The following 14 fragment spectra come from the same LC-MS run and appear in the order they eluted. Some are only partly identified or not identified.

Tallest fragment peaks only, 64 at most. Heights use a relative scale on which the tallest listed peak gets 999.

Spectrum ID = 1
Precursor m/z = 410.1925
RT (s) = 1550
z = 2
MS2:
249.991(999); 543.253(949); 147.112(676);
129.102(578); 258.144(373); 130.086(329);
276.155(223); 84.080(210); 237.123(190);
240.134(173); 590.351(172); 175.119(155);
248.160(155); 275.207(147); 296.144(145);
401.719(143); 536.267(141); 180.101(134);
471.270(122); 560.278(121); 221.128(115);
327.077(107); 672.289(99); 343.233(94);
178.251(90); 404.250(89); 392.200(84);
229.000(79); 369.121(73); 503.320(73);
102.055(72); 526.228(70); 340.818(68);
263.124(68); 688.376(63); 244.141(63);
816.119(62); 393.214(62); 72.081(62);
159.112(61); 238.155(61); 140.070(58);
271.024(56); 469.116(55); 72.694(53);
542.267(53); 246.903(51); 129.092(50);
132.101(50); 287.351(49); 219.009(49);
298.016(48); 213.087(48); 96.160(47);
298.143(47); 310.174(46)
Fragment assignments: none made
First choice: none found

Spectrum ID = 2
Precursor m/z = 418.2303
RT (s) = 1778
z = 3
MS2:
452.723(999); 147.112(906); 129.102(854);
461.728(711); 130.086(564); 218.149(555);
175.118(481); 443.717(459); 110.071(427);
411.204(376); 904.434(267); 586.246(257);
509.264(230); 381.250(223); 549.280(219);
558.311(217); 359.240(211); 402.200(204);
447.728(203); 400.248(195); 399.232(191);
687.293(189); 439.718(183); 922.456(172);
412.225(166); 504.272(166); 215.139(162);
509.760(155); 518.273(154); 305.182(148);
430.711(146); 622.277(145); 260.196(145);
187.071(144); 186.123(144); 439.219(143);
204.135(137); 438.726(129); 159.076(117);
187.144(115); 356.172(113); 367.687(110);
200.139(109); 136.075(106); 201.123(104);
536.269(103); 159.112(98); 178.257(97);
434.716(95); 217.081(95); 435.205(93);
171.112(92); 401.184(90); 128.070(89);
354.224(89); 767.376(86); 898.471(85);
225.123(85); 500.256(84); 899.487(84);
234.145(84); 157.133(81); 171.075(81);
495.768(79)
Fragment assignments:
  147.112 y1
  218.149 y2
  558.311 y10++
  367.687 b6++
  411.204 b7++
  922.456 b8
  461.728 b8++
  518.273 b9++
  129.102 y1-H2O
  130.086 y1-NH3
  200.139 y2-H2O
  201.123 y2-NH3
  402.200 b7-H2O++
  904.434 b8-H2O
  452.723 b8-H2O++
  509.264 b9-H2O++
  509.760 b9-NH3++
  412.225 prec-H2O+++
  187.144 int(TL-CO)
  215.139 int(TL)
  110.071 H immonium
First choice: HTRPQNSTLAK
ID confidence: 0.90
Calculated monoisotopic mass: 1251.6684 Da

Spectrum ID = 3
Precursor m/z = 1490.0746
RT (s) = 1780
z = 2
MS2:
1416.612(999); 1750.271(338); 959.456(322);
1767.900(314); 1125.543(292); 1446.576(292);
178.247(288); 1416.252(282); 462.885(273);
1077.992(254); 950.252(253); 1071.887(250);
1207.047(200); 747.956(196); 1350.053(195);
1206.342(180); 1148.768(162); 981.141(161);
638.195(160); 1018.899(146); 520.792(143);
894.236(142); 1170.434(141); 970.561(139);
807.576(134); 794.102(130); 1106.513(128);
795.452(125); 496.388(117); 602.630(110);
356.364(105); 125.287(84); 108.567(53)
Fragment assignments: none made
First choice: unidentified

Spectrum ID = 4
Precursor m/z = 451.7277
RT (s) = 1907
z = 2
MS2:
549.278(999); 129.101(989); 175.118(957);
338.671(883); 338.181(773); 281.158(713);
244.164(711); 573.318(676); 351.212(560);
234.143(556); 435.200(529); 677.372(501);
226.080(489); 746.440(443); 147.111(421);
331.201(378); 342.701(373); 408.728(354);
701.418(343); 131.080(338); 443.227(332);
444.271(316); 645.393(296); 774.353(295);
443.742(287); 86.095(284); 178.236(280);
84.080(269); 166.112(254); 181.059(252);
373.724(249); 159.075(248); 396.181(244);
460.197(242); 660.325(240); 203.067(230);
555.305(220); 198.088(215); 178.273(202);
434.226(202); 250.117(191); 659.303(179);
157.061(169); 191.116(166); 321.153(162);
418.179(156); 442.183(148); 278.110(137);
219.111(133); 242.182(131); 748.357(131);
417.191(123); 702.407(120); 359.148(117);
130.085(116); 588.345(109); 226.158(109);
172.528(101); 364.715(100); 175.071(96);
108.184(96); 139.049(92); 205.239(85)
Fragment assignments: none made
First choice: unknown

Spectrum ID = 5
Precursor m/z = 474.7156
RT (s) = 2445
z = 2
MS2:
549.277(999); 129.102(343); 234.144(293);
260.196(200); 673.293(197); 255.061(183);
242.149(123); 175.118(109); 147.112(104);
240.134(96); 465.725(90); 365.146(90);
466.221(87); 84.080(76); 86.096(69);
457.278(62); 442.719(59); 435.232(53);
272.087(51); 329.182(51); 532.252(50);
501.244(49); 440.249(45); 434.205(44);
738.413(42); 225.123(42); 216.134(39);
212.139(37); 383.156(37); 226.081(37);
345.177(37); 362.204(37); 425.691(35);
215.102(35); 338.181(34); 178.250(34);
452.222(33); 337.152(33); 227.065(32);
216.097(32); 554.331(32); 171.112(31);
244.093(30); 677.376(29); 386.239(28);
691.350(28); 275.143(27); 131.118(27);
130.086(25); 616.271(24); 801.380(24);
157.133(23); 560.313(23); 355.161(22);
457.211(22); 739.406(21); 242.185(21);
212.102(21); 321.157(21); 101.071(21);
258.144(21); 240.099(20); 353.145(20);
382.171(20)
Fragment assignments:
  175.118 y1
  338.181 y2
  501.244 y3
  616.271 y4
  673.293 y5
  337.152 y5++
  801.380 y6
  321.157 y2-NH3
  212.139 b2-CH4SO
  84.080 K-NH3 immonium
First choice: M[+15.9949]KGDYYR
ID confidence: 0.90
Calculated monoisotopic mass: 947.4171 Da
Looks chimeric with: KEPVKTPSPAPAAK (3+, m/z 474.28): y1 147.112, b2 258.144, y4 386.239, y5 457.278, y6 554.331, y8 738.413

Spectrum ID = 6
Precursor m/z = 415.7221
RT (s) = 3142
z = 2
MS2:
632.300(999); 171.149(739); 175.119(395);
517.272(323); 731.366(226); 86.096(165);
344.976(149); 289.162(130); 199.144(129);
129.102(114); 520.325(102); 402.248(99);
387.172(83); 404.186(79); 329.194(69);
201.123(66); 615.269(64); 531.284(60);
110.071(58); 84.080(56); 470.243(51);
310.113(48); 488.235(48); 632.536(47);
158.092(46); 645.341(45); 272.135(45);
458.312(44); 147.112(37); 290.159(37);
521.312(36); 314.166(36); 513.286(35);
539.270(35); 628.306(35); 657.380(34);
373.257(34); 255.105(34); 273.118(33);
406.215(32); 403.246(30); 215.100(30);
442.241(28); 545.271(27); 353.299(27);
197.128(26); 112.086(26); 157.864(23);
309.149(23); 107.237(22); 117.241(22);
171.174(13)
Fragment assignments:
  175.119 y1
  404.186 y3
  517.272 y4
  632.300 y5
  731.366 y6
  199.144 b2
  314.166 b3
  158.092 y1-NH3
  272.135 y2-H2O
  273.118 y2-NH3
  615.269 y5-NH3
  171.149 a2
  215.100 int(VD)
  86.096 L/I immonium
  112.086 R-NH3 immonium
First choice: VVDINDR
ID confidence: 0.80
Runners-up: anything else (0.20)

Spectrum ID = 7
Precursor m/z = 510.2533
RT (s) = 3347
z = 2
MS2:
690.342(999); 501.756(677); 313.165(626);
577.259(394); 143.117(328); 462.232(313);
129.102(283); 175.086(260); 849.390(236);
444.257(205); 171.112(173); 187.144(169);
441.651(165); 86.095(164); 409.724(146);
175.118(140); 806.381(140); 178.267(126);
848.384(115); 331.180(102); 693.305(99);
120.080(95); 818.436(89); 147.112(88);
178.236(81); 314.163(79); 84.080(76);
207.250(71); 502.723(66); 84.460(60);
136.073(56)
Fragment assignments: none made
First choice: unknown

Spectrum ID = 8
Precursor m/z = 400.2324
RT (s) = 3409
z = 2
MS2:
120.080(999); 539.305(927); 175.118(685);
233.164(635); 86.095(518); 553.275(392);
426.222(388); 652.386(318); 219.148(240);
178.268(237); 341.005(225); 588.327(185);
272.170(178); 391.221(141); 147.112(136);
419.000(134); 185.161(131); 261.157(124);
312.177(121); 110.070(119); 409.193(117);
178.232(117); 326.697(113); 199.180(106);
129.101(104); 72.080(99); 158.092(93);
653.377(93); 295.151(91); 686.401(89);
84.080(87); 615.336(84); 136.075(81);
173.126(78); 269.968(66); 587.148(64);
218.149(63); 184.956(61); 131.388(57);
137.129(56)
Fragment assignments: none made
First choice: no confident match

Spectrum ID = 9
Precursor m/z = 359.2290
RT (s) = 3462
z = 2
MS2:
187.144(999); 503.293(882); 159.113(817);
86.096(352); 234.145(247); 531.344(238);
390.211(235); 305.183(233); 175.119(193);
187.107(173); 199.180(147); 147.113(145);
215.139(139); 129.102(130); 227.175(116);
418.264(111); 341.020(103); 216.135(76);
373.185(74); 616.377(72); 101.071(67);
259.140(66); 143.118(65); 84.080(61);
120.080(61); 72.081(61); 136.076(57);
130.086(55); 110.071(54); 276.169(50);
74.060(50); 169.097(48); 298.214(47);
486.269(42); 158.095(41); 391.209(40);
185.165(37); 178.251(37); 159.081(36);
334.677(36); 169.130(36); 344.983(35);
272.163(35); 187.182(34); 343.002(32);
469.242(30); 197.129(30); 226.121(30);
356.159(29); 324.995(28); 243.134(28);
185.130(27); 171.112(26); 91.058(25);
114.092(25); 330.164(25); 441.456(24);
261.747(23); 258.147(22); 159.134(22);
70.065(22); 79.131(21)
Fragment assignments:
  147.113 y1
  234.145 y2
  305.183 y3
  418.264 y4
  531.344 y5
  187.107 b2
  129.102 y1-H2O
  130.086 y1-NH3
  216.135 y2-H2O
  169.097 b2-H2O
  159.113 a2
  298.214 int(LLA)
  72.081 V immonium
  84.080 K-NH3 immonium
  86.096 L/I immonium
First choice: SVLLASK
ID confidence: 0.85
Runners-up: anything else (0.15)
Calculated monoisotopic mass: 716.4432 Da

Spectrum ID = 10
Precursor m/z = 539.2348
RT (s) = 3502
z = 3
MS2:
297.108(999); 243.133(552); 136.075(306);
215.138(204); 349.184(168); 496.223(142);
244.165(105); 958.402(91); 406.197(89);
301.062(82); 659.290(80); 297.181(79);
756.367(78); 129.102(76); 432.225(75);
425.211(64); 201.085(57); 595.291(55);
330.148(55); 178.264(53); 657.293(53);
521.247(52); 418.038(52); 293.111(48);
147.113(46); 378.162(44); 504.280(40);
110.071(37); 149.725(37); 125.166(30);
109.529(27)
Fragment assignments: none made
First choice: no reliable match

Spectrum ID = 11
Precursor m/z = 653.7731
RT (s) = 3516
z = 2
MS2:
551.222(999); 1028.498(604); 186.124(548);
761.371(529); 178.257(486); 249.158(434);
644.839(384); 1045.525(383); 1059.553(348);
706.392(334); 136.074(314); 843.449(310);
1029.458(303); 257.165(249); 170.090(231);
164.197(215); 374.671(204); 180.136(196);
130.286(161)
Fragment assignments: none made
First choice: no confident match

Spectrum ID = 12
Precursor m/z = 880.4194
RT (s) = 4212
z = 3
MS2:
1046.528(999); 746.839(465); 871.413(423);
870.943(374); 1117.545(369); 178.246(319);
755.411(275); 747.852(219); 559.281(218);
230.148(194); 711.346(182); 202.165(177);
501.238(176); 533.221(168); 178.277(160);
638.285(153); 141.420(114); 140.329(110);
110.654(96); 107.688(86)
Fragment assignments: none made
First choice: no peptide assigned

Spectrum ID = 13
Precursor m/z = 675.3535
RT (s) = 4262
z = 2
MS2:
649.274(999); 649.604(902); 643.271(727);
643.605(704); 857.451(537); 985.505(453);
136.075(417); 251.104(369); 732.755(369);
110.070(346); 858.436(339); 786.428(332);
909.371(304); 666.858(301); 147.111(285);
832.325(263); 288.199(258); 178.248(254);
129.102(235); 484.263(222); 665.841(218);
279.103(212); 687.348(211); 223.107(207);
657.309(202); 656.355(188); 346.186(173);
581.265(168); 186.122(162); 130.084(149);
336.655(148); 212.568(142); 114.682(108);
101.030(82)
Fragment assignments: none made
First choice: unknown

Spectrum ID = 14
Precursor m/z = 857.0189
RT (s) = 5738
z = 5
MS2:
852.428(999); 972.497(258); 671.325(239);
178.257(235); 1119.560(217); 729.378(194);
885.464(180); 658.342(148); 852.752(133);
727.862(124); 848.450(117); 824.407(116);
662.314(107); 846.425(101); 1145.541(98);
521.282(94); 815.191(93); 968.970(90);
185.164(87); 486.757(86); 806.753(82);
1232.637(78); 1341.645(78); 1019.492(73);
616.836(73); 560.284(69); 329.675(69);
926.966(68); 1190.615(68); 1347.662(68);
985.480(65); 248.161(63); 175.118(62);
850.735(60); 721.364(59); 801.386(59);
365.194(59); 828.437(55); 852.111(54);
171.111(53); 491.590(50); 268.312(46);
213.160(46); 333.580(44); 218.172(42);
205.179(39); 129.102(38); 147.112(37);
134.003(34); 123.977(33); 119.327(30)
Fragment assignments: none made
First choice: unidentified

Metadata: The sample: organism: Saccharomyces cerevisiae. The proteins had been digested by trypsin. Fragmentation by HCD.